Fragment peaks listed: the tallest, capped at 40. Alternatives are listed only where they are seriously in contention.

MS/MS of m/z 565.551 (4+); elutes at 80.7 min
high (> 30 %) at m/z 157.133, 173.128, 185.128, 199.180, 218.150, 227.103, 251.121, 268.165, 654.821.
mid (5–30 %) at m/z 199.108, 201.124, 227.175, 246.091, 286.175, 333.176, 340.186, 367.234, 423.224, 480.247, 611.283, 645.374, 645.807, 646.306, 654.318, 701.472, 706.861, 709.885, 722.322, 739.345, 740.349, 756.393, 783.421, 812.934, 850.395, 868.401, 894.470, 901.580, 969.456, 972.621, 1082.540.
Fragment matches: 706.861 (y_12 2+), 756.393 (y_13 2+ +V), 812.934 (y_14 2+ +L), 894.470 (y_15 2+ +Y), 227.175 (b_2 +LI), 199.180 (a_2)
Peptide matches:
- LIMNYLVTEGFKEAAEKFR - probable
Formula: C104H163N25O29S
Calculated monoisotopic mass: 2258.1769 Da
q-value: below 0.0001
Protein match: Glucose-induced degradation protein 8 homolog (GID8, Q9NWU2)
Location: 32-50
Taxon: Homo sapiens
Measured neutral mass: 2258.175 Da
Residues whose order the peaks leave open: M3-N4, T8-R19
Likely co-fragmented peptide: ALTVPELTQQMFDAK (3+, m/z 564.63): 185.128 (b_2), 218.150 (y_2), 286.175 (b_3), 333.176 (y_3), 480.247 (y_4), 611.283 (y_5), 739.345 (y_6)

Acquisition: Derived from Homo sapiens. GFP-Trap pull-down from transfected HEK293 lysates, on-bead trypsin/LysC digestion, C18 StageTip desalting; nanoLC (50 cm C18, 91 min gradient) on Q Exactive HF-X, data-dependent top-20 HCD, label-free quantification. Experimental condition: strain: HEK293; material: cell lysate; extract: GFP-Trap affinity pull-down. Digestion of the proteins employed trypsin. Fragmentation was carried out by HCD, with Q Exactive HF-X as the instrument.